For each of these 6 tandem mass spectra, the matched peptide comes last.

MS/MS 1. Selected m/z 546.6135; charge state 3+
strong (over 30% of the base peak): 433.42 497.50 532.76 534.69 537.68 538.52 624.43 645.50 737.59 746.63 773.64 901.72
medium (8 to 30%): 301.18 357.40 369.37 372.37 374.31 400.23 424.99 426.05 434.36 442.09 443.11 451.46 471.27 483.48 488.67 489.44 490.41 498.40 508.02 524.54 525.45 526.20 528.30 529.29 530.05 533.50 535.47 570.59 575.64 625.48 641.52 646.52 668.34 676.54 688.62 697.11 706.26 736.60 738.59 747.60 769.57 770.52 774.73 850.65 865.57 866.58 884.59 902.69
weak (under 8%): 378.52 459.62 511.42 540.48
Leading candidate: DHTGNVLQQVGDQVK - 0.99
Mass error: +1.1 ppm
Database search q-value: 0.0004
Measured neutral mass: 1636.819 Da
Fragment matches: 374.31 y3 | 489.44 y4 | 645.50 y6 | 773.64 y7 | 901.72 y8 | 451.46 y8²⁺ | 508.02 y9²⁺ | 624.43 b6 | 737.59 b7 | 369.37 b7²⁺ | 865.57 b8 | 433.42 b8²⁺ | 497.50 b9²⁺ | 575.64 b11²⁺ | 697.11 b13²⁺ | 746.63 b14²⁺ | 357.40 y3-NH3 | 378.52 y7-H2O²⁺ | 625.48 b6 13C | 646.52 y6 13C | 738.59 b7 13C | 774.73 y7 13C | 866.58 b8 13C | 902.69 y8 13C

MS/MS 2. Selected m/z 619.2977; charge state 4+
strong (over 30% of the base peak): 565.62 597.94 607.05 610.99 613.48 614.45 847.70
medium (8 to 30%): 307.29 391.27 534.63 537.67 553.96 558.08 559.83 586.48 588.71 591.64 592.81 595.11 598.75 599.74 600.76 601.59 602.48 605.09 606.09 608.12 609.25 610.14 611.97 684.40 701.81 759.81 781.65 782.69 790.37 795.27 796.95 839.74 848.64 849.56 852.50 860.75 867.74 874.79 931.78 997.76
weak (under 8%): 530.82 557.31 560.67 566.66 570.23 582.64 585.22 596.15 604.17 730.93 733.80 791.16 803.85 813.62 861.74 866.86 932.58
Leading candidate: SSVPHQHGKDDDEFNPAPELVR - 0.90
Mass error: -0.2 ppm
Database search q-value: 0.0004
Measured neutral mass: 2473.162 Da
Fragment matches: 613.48 y5 | 307.29 y5²⁺ | 684.40 y6 | 595.11 b11²⁺ | 790.37 b14²⁺ | 847.70 b15²⁺ | 565.62 b15³⁺ | 597.94 b16³⁺ | 931.78 b17²⁺ | 781.65 y7 or b14-H2O²⁺ | 614.45 y5 13C

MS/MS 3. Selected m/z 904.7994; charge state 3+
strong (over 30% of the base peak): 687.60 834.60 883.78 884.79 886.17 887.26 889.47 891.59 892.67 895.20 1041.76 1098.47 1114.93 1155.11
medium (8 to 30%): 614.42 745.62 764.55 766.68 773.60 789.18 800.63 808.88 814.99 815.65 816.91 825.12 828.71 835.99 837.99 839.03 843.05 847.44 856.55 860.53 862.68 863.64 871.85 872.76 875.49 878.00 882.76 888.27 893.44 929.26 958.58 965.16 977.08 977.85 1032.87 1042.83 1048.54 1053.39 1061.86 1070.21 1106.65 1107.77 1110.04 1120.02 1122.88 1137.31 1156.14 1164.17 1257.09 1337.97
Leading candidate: VTGM(+15.99)LLEM(+15.99)DQTEILHLLEAPDALK - 0.90
Mass error: +0.1 ppm
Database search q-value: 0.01
Measured neutral mass: 2711.376 Da
Fragment matches: 614.42 y6 | 856.55 y8 | 1106.65 y10 | 1041.76 y18²⁺ | 1098.47 y19²⁺ | 1155.11 y20²⁺ | 872.76 b15²⁺ | 929.26 b16²⁺ | 889.47 b8-H2O | 1107.77 y10 13C

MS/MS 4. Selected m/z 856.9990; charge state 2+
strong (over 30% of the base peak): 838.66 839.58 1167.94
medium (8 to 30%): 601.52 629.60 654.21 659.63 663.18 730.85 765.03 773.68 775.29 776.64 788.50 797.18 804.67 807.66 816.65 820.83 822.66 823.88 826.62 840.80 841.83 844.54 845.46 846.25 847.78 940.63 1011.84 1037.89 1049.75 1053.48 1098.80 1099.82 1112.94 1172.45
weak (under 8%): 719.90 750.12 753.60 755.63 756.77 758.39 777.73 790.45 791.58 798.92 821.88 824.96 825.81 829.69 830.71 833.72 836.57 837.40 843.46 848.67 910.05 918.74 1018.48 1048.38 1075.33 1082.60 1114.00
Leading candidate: KLFLLSAPEIPDIEK - 0.95
Mass error: +4.3 ppm
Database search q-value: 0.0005
Measured neutral mass: 1711.983 Da
Fragment matches: 601.52 y5 | 940.63 y8 | 1011.84 y9 | 1098.80 y10 | 773.68 b7 | 1112.94 b10 | 826.62 y7-NH3 | 755.63 b7-H2O | 663.18 y12²⁺ or b12²⁺ | 1114.00 b10 13C

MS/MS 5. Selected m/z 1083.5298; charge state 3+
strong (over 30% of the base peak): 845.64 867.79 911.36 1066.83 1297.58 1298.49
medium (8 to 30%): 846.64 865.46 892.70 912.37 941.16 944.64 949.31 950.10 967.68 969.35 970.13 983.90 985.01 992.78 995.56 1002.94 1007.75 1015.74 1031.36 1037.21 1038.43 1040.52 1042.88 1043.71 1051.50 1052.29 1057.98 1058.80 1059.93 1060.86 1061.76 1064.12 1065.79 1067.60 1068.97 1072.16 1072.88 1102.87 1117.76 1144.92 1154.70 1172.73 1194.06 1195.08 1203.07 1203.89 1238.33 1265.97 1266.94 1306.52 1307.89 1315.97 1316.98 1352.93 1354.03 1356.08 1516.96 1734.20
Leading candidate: EVDPVVHNMLHEDPGNISYSAVGGLSDQIR - 0.90
Mass error: +3.3 ppm
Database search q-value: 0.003
Measured neutral mass: 3247.568 Da
Fragment matches: 845.64 y8 | 944.64 y9 | 1015.74 y10 | 1102.87 y11 | 1352.93 y13 | 867.79 y17²⁺ | 892.70 b16²⁺ | 949.31 b17²⁺ | 992.78 b18²⁺ | 1117.76 b20²⁺ or b10-NH3 | 846.64 y8 13C | 1354.03 y13 13C

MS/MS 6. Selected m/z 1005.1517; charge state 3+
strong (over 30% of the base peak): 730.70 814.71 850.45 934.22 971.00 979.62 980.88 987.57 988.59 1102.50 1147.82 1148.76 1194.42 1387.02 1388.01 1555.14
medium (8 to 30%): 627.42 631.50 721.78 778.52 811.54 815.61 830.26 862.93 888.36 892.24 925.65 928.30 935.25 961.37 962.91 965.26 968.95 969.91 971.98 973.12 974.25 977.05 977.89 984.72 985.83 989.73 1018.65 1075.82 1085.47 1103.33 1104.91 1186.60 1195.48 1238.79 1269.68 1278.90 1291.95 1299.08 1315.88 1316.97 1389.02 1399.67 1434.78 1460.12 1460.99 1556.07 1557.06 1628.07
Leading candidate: IEESPAPSPAPAPAAPAPASESGNGEAAAEAAK - 0.90
Mass error: +0.7 ppm
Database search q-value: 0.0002
Measured neutral mass: 3012.433 Da
Fragment matches: 631.50 y7 | 1075.82 y12 | 1291.95 y14 | 730.70 y16²⁺ | 1628.07 y18 | 814.71 y18²⁺ | 934.22 y21²⁺ | 969.91 y22²⁺ | 1102.50 y25²⁺ | 1194.42 y27²⁺ | 627.42 b6 | 811.54 b8 | 979.62 b10 | 1147.82 b12 | 1315.88 b14 | 1555.14 b17 | 1299.08 b29²⁺ | 1148.76 b12 13C | 1316.97 b14 13C | 1556.07 b17 13C

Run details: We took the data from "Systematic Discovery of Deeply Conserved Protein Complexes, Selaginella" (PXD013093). The analysed material came from Selaginella moellendorffii. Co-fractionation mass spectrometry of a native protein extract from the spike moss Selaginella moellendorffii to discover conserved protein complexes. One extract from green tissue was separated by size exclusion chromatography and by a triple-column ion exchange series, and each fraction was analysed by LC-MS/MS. Digestion enzyme: trypsin. Spectrometer: Orbitrap Fusion Lumos. Fragment m/z values are accurate only to about 0.5.